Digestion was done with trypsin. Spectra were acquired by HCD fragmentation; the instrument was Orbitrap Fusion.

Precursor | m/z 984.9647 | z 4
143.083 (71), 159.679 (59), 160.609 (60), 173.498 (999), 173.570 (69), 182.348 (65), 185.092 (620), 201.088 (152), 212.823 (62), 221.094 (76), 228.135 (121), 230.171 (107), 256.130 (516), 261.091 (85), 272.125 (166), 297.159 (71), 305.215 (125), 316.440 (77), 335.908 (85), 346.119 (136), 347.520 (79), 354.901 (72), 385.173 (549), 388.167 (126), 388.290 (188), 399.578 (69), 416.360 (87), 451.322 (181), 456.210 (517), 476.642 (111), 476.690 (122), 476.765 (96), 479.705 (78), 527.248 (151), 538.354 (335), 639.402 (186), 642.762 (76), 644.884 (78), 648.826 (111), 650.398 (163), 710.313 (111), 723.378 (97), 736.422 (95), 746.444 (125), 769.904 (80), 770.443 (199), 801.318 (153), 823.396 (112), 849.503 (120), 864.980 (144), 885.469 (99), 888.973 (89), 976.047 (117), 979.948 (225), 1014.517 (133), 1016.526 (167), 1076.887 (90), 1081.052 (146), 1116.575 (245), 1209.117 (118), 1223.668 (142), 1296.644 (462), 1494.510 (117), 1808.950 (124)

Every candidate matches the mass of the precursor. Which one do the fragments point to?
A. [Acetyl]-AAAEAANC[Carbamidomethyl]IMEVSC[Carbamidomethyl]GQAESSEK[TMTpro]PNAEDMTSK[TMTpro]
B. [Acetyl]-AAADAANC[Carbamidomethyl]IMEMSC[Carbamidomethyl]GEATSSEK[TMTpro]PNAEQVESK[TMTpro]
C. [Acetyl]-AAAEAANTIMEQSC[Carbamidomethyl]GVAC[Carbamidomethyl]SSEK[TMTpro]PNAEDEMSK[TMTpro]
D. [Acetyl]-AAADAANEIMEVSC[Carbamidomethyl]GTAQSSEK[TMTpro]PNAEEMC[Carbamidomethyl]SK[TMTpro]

Best fit: A

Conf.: confident
What each peak is: {"451.322": "y1 +K[TMTpro]", "538.354": "y2 +S", "639.402": "y3 +T", "770.443": "y4 +M", "885.469": "y5 +D", "1014.517": "y6 +E", "1296.644": "y9 +PNA", "648.826": "y9^2", "864.980": "y10^2 +K[TMTpro]", "1016.526": "y13^2 +SSE", "1081.052": "y14^2 +E", "1116.575": "y15^2 +A", "1209.117": "y17^2 +GQ", "185.092": "b2 +[Acetyl]-AA", "256.130": "b3 +A", "385.173": "b4 +E", "456.210": "b5 +A", "527.248": "b6 +A", "801.318": "b8 +NC[Carbamidomethyl]", "228.135": "a3", "143.083": "internal AA", "201.088": "internal AE", "261.091": "internal ME", "272.125": "internal AAE", "346.119": "internal ANC[Carbamidomethyl]", "388.167": "internal NC[Carbamidomethyl]I", "736.422": "internal SSEK[TMTpro]", "746.444": "internal SEK[TMTpro]P", "305.215": "whole tag"}